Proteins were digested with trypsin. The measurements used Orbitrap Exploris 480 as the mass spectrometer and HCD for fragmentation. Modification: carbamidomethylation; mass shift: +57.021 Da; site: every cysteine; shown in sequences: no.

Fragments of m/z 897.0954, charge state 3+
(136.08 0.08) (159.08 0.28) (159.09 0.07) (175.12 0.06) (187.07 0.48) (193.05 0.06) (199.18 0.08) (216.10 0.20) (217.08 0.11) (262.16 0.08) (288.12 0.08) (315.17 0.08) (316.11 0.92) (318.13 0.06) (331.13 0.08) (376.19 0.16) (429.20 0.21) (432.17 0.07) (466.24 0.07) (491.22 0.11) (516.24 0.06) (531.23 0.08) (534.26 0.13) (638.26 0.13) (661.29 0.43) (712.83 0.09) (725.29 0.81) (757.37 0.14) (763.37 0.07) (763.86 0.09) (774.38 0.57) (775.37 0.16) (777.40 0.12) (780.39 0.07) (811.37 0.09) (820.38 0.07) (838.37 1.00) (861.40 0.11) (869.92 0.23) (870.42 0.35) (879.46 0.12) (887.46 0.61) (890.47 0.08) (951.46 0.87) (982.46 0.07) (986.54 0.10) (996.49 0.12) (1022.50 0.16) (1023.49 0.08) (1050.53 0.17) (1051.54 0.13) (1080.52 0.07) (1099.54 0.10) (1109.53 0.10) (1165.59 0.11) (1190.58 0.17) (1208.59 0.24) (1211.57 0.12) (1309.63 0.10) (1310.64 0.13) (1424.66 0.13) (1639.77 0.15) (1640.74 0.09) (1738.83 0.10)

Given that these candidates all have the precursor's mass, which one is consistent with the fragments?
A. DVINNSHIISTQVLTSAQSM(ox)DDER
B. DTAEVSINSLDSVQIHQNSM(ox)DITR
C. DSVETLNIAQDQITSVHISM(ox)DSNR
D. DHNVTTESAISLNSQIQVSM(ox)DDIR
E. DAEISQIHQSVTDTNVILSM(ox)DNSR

Best fit: E
The b and y ions that match come to 1 for A, 4 for B, 6 for C, 1 for D and 26 for E.

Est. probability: 99%
Peak labels:
ion	m/z
a2	159.08
y1	175.12
b2	187.07
int. SQ	216.10
int. TD	217.08
y2	262.16
a3	288.12
b3	316.11
int. DTN	331.13
y3	376.19
b4	429.20
int. TDTN	432.17
y4	491.22
b5	516.24
y5	638.26
y6-CH4SO	661.29
b13^2+	712.83
y6	725.29
b7	757.37
b14^2+	763.37
y7-CH4SO	774.38
b15-H2O^2+	811.37
b15^2+	820.38
y7	838.37
b16-NH3^2+	861.40
b16^2+	869.92
b16^2+ 13C	870.42
y8-CH4SO	887.46
y8	951.46
b9	1022.50
y18^2+	1023.49
y9	1050.53
b10	1109.53
b11-H2O	1190.58
b11	1208.59
b12	1309.63
b12 13C	1310.64
b13	1424.66
b15	1639.77
b16	1738.83